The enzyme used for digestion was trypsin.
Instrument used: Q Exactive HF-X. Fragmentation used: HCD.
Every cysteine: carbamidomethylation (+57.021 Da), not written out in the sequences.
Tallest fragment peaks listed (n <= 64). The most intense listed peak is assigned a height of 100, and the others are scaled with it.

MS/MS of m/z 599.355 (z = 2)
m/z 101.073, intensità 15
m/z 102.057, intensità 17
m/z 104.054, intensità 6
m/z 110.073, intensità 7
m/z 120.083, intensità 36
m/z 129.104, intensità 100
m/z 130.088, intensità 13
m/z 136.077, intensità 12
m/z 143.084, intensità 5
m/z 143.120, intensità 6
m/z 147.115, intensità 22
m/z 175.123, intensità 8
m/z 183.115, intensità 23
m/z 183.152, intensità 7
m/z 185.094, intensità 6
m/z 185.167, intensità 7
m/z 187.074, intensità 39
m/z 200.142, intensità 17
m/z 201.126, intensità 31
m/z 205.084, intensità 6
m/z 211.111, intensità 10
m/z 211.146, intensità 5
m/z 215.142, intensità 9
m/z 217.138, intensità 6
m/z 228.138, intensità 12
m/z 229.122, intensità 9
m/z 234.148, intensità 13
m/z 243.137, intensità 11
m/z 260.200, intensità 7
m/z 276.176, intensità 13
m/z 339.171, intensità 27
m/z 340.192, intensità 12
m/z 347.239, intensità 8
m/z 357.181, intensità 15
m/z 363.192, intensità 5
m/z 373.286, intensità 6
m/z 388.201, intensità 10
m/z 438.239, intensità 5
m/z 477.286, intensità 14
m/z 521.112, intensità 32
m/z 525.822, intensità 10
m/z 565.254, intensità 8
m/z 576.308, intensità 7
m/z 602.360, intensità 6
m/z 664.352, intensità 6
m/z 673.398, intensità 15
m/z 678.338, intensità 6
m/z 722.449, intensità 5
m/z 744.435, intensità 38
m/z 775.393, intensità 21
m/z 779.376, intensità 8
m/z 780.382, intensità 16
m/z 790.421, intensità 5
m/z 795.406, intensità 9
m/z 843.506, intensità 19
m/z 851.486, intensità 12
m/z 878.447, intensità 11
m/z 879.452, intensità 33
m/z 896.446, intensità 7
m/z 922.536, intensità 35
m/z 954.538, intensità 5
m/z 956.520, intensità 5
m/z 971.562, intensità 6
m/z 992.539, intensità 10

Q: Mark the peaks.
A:
147.12,y1
234.15,y2
347.24,y3
722.45,y6
851.49,y7
922.54,y8
525.82,y9(2+)
276.18,b2
129.10,y1-18
130.09,y1-17
102.06,imm(E)
120.08,imm(F)
136.08,imm(Y)

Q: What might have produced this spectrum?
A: FKAEIYVLSK [near certain]
Looks chimeric with: EVQVAANDLLK [z=2] - b2 229.12, y2 260.20, b3 357.18, y3 373.29, y5 602.36, y6 673.40, y7 744.44, y8 843.51, y9 971.56